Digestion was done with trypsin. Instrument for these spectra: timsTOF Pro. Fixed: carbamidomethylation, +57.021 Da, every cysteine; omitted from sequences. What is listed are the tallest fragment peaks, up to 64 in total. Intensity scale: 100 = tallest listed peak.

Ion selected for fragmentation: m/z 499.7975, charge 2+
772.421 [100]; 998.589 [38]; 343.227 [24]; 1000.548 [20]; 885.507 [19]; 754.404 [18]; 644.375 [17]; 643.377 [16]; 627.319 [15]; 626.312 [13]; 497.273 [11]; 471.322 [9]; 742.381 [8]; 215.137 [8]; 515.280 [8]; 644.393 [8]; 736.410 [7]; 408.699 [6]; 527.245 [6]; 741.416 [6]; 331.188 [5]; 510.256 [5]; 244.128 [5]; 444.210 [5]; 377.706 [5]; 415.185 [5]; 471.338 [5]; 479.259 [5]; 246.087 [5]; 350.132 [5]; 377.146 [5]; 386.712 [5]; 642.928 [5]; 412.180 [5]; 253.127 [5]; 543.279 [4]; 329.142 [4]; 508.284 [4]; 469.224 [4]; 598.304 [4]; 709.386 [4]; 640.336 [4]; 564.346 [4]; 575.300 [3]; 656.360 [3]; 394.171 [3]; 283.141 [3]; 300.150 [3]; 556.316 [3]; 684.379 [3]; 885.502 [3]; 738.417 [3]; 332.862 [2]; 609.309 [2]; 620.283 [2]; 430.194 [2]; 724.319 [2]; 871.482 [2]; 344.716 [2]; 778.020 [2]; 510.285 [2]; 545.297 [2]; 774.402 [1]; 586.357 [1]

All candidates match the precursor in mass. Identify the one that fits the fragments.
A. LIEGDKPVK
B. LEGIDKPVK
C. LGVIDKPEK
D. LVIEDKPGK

A
Matched fragment ions of the b and y series: 7 for A, 5 for B, 1 for C and 1 for D.

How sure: 99%
Fragment ions:
377.706	y(7)-H2O++
386.712	y(7)++
430.194	internal EGDK
471.322	y(4)
510.256	b(5)-H2O
586.357	y(5)
643.377	y(6)
656.360	b(6)
754.404	y(7)-H2O
772.421	y(7)
885.502	y(8)
998.589	parent